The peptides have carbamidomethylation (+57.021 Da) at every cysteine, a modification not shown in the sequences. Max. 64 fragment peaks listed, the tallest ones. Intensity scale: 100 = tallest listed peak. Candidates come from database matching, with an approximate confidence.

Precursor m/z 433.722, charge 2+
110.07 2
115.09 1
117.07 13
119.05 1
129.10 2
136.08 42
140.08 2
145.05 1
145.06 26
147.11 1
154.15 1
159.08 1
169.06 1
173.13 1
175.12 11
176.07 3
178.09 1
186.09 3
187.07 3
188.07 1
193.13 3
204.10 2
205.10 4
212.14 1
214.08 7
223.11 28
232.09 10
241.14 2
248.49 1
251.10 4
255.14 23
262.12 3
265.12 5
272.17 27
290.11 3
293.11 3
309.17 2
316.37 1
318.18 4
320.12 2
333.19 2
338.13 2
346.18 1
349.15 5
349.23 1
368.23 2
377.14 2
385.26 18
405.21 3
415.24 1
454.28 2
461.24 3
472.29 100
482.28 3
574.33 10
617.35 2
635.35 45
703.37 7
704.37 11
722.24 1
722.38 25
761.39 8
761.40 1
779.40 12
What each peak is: 175.12: y1; 272.17: y2; 385.26: y3; 472.29: y4; 635.35: y5; 318.18: y5^2; 722.38: y6; 779.40: y7; 145.06: b2; 232.09: b3; 255.14: y2-17; 368.23: y3-17; 454.28: y4-18; 309.17: y5-18^2; 704.37: y6-18; 761.39: y7-18; 214.08: b3-18; 377.14: b4-18; 117.07: a2; 204.10: a3; 223.11: int. SY-28; 251.10: int. SY; 320.12: int. SYS-18; 338.13: int. SYS; 136.08: immonium Y
Likeliest peptide: SGSYSLPR (0.99)
Modified residues: none
Elemental formula: C37H59N11O13
Calculated mass: 865.4294 Da
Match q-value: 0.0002

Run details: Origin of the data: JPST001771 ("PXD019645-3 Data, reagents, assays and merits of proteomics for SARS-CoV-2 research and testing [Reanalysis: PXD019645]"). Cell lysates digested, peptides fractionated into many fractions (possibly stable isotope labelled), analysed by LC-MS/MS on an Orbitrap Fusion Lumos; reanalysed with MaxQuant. Digestion was done with trypsin. Tandem mass spectra were obtained on Orbitrap Fusion Lumos.